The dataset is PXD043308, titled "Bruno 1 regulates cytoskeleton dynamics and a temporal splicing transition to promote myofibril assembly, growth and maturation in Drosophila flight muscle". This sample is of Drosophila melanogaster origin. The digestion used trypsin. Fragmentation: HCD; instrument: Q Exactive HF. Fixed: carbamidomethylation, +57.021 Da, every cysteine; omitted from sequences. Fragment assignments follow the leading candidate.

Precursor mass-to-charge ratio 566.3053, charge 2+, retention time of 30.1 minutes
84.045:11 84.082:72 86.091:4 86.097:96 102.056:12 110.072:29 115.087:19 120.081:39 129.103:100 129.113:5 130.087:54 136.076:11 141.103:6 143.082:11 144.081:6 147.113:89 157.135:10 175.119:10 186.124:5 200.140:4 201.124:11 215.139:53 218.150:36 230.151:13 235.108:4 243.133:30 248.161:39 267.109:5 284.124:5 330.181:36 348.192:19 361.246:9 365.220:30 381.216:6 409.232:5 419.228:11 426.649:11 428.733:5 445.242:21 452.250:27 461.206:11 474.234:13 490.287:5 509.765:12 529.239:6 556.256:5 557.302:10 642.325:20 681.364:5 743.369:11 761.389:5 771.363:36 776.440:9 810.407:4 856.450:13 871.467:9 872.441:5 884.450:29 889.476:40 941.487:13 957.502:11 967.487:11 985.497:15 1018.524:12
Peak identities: 84.045 Imm-E-H2O, 84.082 Imm-K-NH3, 86.097 Imm-L/I, 102.056 Imm-E, 129.103 y1-H2O, 129.113 Imm-R, 130.087 y1-NH3, 147.113 y1, 215.139 a2, 230.151 y2-H2O, 243.133 b2, 248.161 y2, 361.246 y3, 381.216 y6++, 445.242 y8++, 490.287 y4, 509.765 y9++, 557.302 precursor-H2O++, 642.325 b6, 743.369 a7, 771.363 b7, 856.450 a8, 871.467 y8-H2O, 872.441 y8-NH3, 884.450 b8, 889.476 y8, 957.502 a9, 967.487 b9-H2O, 985.497 b9, 1018.524 y9
Matches: {"LEAGRDELTK": "99%"}
Mods: none; Calculated mass: 1130.5932 Da; Cleavages seen: 7 of 9; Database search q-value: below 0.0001; From protein: Short stop, isoform H (shot, A1Z9J3); Position in protein: 5051-5060; Species: Drosophila melanogaster; Precursor neutral mass: 1130.596 Da